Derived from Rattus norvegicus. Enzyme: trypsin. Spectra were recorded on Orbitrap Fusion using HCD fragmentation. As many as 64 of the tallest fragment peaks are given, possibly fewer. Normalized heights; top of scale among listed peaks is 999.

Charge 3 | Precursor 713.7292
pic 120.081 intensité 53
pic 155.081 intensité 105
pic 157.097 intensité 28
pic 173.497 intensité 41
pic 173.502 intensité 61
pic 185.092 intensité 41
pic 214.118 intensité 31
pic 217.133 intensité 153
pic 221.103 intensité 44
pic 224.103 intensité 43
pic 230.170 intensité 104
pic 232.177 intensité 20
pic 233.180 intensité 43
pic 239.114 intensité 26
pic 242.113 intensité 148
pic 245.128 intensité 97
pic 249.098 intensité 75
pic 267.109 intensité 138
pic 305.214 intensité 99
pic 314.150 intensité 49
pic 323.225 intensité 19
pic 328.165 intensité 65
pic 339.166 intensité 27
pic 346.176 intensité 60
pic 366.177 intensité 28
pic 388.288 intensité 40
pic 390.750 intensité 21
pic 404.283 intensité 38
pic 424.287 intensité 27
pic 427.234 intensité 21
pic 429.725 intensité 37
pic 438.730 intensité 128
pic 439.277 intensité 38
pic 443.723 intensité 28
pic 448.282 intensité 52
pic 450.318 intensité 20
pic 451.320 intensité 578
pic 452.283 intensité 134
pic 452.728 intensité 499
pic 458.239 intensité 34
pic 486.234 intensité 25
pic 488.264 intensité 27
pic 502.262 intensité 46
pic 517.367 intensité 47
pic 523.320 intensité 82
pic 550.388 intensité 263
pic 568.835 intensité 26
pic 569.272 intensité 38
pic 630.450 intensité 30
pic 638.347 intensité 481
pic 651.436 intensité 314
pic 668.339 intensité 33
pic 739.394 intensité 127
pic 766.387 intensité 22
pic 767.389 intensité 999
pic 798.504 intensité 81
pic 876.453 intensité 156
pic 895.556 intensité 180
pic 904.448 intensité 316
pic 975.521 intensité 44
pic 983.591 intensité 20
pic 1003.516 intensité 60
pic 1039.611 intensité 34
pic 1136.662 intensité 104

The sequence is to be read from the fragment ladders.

Precursor m/z = 713.7292, charge = 3+, neutral mass = 2138.166 Da.

Reading from the C-terminal end, the y series starts at water plus a proton (19.018):
y1 451.320: +432.302 = K(+304.21)
y2 550.388: +99.068 = V
y3 651.436: +101.048 = T
y4 798.504: +147.068 = F
y5 895.556: +97.052 = P
y7 1039.611: +144.055 = a gap (could be G + S, in either order)
y8 1136.662: +97.051 = P
What remains between the final y ion and the whole peptide (MH+)? 1002.51 = residues not identified by this step

b ladder (N-terminus first), start = proton (1.007):
b1 452.283: +451.276 = F with the terminal +304.21
b2 523.320: +71.037 = A
b3 638.347: +115.027 = D
b4 767.389: +129.042 = E
b5 904.448: +137.059 = H
b6 1003.516: +99.068 = V

What the steps support is (tmtpro)-FADEHVP[gap 144.055]PFTVK(tmtpro); they leave the rest open.

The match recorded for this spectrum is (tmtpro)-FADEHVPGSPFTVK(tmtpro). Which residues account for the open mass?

144.055: GS, 144.053 by calculation
The whole peptide comes to 2138.166 Da, against 2138.166 measured.

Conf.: 99%
Matched peaks: F immonium (120.081); int. PG (155.081); int. SP-CO (157.097); int. SP (185.092); int. PF-CO (217.133); int. PGS-H2O (224.103); int. EH-CO (239.114); int. PGS (242.113); int. PF (245.128); int. EH-H2O (249.098); int. EH (267.109); tag ion (305.214); int. PFT-H2O (328.165); int. PGSP (339.166); int. PFT (346.176); int. EHV (366.177); y4-H2O++ (390.750); a1+ (424.287); y5-H2O++ (439.277); b5-H2O++ (443.723); y5++ (448.282); y1+ (451.320); b1+ (452.283); b5++ (452.728); int. PGSPF (486.234); b6++ (502.262); b2+ (523.320); y2+ (550.388); y8++ (568.835); b3+ (638.347); y3+ (651.436); a4+ (739.394); b4+ (767.389); y4+ (798.504); a5+ (876.453); y5+ (895.556); b5+ (904.448); a6+ (975.521); b6+ (1003.516); y7+ (1039.611); y8+ (1136.662)